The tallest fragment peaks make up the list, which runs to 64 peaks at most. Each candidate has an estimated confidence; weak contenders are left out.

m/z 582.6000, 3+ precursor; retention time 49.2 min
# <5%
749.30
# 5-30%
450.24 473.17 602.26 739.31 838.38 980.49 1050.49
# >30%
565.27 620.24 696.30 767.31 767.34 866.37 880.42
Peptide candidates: {"HGYDFFVIAMDQFR": "99%"}
Modified residues: none
Elemental formula: C82H112N20O21S
Precursor mass error: -14.3 ppm
From protein: Laccase BP76 (A0A0S3AND7)
Specificity: one end was not made by the enzyme
Annotated peaks: 450.24 is y3, 473.17 is b4, 565.27 is y4, 620.24 is b5, 696.30 is y5, 739.31 is a6, 749.30 is b6-H2O, 767.31 is b6, 767.34 is y6, 838.38 is a7, 866.37 is b7, 880.42 is y7, 1050.49 is b9

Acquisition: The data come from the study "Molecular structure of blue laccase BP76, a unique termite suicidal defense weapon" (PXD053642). Sampled organism(s): Neocapritermes taracua. Sample details: material: purified blue laccase BP76 protein; extract: LysC and trypsin digest. Cleaved with trypsin. These spectra were measured on timsTOF SCP.